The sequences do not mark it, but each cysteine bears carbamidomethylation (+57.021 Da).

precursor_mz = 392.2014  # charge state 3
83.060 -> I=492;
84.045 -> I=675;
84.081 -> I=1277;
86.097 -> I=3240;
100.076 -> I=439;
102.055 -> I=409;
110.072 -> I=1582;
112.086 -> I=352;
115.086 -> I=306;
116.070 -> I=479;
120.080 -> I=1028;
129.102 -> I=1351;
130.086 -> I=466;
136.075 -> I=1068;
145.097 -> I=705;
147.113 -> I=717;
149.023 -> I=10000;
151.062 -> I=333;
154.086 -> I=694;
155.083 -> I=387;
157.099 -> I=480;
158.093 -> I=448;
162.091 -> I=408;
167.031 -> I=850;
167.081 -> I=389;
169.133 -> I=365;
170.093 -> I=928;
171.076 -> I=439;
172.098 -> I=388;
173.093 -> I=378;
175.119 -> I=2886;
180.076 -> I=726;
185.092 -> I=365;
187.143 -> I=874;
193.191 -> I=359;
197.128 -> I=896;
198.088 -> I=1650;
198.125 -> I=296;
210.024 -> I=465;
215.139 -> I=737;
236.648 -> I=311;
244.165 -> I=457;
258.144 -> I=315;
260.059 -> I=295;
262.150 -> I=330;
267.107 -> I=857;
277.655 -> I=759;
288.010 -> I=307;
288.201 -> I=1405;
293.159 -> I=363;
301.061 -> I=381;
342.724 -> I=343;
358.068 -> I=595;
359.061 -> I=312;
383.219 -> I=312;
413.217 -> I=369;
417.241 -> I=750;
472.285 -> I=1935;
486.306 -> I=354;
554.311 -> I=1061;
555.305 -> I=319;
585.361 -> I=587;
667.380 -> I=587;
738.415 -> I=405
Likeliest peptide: TM[Oxidation]STALHELR (confidence 99%)
Mods: oxidation on M2; Calculated mass: 1173.5812 Da; Mass error: +1.0 ppm; Backbone bonds with an ion: 6 of 9; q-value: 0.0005; Protein: SLIT-ROBO Rho GTPase-activating protein 3 (Srgap3, Q812A2); Observed mass: 1173.582 Da; Residues the ladder does not order: T1-T4
Fragment matches:
  86.097 immonium L/I
  175.119 y1
  110.072 immonium H
  288.201 y2
  554.311 y4
  277.655 y4++
  417.241 y3
  84.045 immonium E-H2O
  667.380 y5
  158.093 y1-NH3
  102.055 immonium E
  738.415 y6
  185.092 b2-CH4SO
  112.086 immonium R-NH3
  555.305 y4 M+1

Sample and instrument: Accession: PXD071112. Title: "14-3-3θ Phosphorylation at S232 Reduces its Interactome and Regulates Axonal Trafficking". Species sampled: Mus musculus. Recorded for this sample: material: cerebral cortex; genotype: 14-3-3θ S232A knock-in; sex: male; time: 3 months of age; extract: anti-14-3-3θ immunoprecipitation. The proteins had been digested by trypsin. Recorded with HCD fragmentation (instrument: LTQ Orbitrap Velos).